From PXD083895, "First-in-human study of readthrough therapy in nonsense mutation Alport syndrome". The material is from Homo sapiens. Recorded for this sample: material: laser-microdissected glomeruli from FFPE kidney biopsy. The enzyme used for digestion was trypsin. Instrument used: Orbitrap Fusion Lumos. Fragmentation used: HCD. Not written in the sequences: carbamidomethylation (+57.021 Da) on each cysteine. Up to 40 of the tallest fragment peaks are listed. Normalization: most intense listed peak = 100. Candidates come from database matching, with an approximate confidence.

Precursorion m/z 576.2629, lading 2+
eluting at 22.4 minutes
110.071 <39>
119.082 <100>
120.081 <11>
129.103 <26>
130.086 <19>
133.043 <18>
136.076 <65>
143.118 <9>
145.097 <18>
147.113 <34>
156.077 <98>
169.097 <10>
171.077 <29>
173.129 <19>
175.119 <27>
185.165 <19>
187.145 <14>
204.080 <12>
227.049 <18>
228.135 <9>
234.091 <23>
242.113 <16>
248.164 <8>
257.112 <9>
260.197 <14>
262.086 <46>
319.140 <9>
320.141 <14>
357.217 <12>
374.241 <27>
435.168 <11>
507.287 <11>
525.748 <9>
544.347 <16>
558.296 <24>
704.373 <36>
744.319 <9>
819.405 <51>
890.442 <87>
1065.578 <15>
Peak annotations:
y1 +K	147.113
y2 +L	260.197
y3 +N	374.241
y5 +GL	544.347
y6 +C	704.373
y7 +D	819.405
y8 +A	890.442
b2 +TC	262.086
y1-H2O	129.103
y1-NH3	130.086
y3-NH3	357.217
a2	234.091
immonium C(cam)	133.043
Shortlist:
1. TCADCGLNLK | 99%
Mods: only the fixed ones | Calculated mass: 1150.5111 Da | Explained intensity: 39% | Protein match: PDZ and LIM domain protein 2 (PDLIM2, Q96JY6) | Position in protein: 312-321 | Measured neutral mass: 1150.511 Da | Order not fixed by the main ion series: T1-C2, G6-L7